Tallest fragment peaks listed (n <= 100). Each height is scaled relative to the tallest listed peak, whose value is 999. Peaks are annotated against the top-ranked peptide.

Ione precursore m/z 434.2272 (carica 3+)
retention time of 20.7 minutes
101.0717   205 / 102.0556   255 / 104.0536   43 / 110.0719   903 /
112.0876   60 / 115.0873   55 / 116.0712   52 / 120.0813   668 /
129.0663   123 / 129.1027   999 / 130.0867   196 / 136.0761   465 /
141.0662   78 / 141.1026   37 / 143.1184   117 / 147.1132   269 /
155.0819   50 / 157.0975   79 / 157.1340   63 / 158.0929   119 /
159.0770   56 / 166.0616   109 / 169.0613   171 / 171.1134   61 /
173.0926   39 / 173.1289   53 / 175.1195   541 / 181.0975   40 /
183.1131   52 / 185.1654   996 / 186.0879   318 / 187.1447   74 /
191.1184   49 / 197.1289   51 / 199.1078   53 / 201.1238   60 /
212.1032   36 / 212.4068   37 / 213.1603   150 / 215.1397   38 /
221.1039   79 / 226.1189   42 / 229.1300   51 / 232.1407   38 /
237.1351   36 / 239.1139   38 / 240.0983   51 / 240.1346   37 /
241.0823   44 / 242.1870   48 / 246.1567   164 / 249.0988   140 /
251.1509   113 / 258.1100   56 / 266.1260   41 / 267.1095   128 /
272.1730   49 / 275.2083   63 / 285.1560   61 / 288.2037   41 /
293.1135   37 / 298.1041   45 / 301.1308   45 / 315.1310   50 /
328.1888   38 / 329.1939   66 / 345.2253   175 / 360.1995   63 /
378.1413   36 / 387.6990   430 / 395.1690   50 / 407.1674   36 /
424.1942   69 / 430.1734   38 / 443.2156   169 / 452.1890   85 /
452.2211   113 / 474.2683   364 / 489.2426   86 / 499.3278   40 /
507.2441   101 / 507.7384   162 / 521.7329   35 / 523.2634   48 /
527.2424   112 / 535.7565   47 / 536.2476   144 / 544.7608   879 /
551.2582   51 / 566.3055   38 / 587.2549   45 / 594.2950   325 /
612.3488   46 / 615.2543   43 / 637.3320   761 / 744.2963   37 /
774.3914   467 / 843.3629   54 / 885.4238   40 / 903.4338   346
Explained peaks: y1 = 175.12, y2 = 246.16, y3 = 345.23, y4 = 474.27, y5 = 637.33, y6 = 774.39, y6 2+ = 387.70, y7 = 903.43, y7 2+ = 452.22, y9 2+ = 544.76, y10 2+ = 594.30, b2 = 213.16, y1-NH3 = 158.09, y2-NH3 = 229.13, y7-H2O = 885.42, y7-H2O 2+ = 443.22, y8-H2O 2+ = 507.24, y8-NH3 2+ = 507.74, y9-H2O 2+ = 535.76, y9-NH3 2+ = 536.25, a2 = 185.17, a3 = 242.19, internal VG-CO = 129.10, internal VA-CO = 143.12, internal VG = 157.10, internal VA = 171.11, internal GQ = 186.09, internal EH-CO = 239.11, internal QE-H2O = 240.10, internal EH-H2O = 249.10, internal QE = 258.11, internal EH = 267.11, internal VGQ = 285.16, internal YE = 293.11, internal HY = 301.13, internal GQE = 315.13, internal QEH = 395.17, internal EHY = 430.17, internal GQEH = 452.19, immonium Q = 101.07, immonium E = 102.06, immonium H = 110.07, immonium R-NH3 = 112.09, immonium Y = 136.08
Likeliest peptide: IVGQEHYEVAR
Certainty: confident
Other candidates: none
Elemental formula: C57H89N17O18 | Bonds covered: 9 of 10 | Measured neutral mass: 1299.660 Da | Residues whose order the peaks leave open: G3-Q4

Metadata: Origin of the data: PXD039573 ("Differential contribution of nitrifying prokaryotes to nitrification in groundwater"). The sample: material: groundwater filter biomass (0.2 µm); setting: karstic carbonate rock aquifer groundwater; extract: phenol-chloroform protein extract, in-gel tryptic digest. Cleavage enzyme: trypsin. Fragmentation: HCD; instrument: Q Exactive HF.